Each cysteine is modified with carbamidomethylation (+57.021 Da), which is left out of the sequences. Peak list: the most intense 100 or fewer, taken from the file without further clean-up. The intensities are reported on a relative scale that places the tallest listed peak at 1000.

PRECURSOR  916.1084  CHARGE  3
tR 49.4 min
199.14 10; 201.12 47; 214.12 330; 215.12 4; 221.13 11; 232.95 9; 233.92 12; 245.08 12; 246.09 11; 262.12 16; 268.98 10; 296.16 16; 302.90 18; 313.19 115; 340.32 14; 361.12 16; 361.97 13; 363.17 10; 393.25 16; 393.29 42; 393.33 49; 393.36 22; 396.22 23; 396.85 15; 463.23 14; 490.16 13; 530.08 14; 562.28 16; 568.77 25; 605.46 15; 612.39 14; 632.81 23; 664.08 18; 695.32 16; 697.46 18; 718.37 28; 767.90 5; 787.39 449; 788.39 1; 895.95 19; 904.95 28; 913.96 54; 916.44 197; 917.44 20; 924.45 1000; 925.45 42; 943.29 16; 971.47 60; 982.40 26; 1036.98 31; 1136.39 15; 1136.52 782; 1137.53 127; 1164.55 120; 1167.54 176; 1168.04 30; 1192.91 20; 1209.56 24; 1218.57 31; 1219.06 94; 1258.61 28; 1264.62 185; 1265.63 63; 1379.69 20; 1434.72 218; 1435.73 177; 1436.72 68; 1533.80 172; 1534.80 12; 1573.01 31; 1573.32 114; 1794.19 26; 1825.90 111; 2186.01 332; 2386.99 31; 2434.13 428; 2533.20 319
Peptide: NVVTFNMDEYVGLKPDHPQSYHR [very strong]
PTMs: none
Elemental formula: C122H180N34O37S
Monoisotopic mass: 2745.2969 Da
Error: +2.3 ppm
Matched intensity: 76%
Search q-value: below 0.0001
Residues whose order the peaks leave open: N1-V2, T4-F5, N6-D8, E9-Y10, G12-L13, P15-D16, P18-Q19, S20-R23
Ions assigned:
y4 562.28
y6 787.39
y7 924.45
y9 1136.52
y9++ 568.77
y10 1264.62
y10++ 632.81
y12 1434.72
y13 1533.80
y15 1825.90
y18 2186.01
y20 2434.13
y21 2533.20
b2 214.12
b3 313.19
b3-NH3 296.16
b4-H2O 396.22
b21-NH3++ 1209.56
internal-VV 199.14
internal-VT 201.12
internal-DE 245.08
internal-NM 246.09
internal-FN 262.12
internal-NMD 361.12
internal-TFN 363.17
internal-NMDE 490.16
b2 M+1 215.12
y6 M+1 788.39
y7 M+1 925.45
y9 M+1 1137.53
y10 M+1 1265.63
y12 M+1 1435.73
y13 M+1 1534.80

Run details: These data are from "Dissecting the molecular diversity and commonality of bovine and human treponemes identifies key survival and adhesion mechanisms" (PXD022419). Experimental condition: organism: Treponema phagedenis; material: cell pellet. Peptides were produced with trypsin as the protease. Instrument of acquisition: Q Exactive.